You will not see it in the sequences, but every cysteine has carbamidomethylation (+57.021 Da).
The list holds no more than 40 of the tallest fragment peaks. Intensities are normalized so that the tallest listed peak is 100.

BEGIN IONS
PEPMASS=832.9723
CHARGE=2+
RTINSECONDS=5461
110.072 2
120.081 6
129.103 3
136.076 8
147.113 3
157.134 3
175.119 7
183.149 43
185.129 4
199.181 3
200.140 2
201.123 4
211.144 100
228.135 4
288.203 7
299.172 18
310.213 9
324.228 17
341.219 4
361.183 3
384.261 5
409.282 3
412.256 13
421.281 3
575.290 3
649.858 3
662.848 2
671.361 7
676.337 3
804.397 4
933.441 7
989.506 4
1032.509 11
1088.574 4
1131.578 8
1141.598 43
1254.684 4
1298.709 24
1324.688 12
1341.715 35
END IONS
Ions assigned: y1 +R at 175.119 | y3 +GE at 361.183 | y7 at 804.397 | y8 +E at 933.441 | y9 +V at 1032.509 | y10 +V at 1131.578 | y12 +PI at 1341.715 | y12++ at 671.361 | b2 +PL at 211.144 | b3 +I at 324.228 | b4 +P at 421.281 | y12-NH3 at 1324.688 | y12-NH3++ at 662.848 | a2 at 183.149 | int PIV at 310.213 | int PIVV at 409.282
Leading candidate: PLIPIVVEQ(deam)TGRGER
Estimated confidence: 0.90
Other contenders: PLIPIVVEQTGR(cit)GER - 0.10
Mods: deamidation on Q9 | Elemental formula: C73H125N21O23 | Calculated mass: 1663.9257 Da | Bonds covered: 9 of 14 | Organism: Homo sapiens | Observed mass: 1663.930 Da

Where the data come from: The origin of the sample is Homo sapiens. Sample details: material: saliva; clinical group: healthy; fraction: 6. MS/MS fragmentation: HCD.